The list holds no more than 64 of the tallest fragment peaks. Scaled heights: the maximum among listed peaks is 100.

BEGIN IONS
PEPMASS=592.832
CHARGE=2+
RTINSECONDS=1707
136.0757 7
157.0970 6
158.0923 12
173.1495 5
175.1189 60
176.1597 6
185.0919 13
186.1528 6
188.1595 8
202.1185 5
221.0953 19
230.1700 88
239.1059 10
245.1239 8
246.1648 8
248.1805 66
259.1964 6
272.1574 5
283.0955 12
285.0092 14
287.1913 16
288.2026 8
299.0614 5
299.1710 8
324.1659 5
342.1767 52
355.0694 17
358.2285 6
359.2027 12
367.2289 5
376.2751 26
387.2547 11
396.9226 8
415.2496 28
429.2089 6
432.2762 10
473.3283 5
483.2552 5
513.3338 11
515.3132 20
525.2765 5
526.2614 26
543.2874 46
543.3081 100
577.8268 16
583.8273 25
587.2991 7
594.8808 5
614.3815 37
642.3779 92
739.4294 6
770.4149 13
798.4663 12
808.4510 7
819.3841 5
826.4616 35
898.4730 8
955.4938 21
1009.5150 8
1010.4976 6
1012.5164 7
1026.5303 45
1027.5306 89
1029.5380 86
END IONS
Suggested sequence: [+229.1629]-GQQVPSPSR, probability 0.99
Chemical formula: C47[13C]4H86N15[15N]O16; Share of listed intensity explained: 56%; Protein: Megalin, isoform A (mgl, A8JTM7); Taxon: Drosophila melanogaster; Observed mass: 1183.649 Da
Annotated peaks: PS-CO internal (157.0970), y1-NH3+ (158.0923), y1+ (175.1189), PS internal (185.0919), intact tag (230.1700), y2-NH3+ (245.1239), a1+ (259.1964), b1+ (287.1913), y3-NH3+ (342.1767), y3+ (359.2027), a2+ (387.2547), b2+ (415.2496), y4-NH3+ (429.2089), a3+ (515.3132), y5-H2O+ (525.2765), y5-NH3+ (526.2614), y5+ (543.2874), b3+ (543.3081), parent-H2O++ (583.8273), a4+ (614.3815), b4+ (642.3779), b5+ (739.4294), y7+ (770.4149), a6+ (798.4663), b6-H2O+ (808.4510), b6+ (826.4616), y8+ (898.4730)

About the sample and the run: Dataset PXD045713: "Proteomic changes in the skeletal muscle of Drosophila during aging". The specimen is from Drosophila melanogaster. The sample: run type: fraction series; strain: w1118; material: thorax (skeletal muscle), male; mixed conditions: age 1 week and 8 weeks; fraction: 7. Digestion was done with trypsin. Instrument and fragmentation method: Orbitrap Fusion, HCD.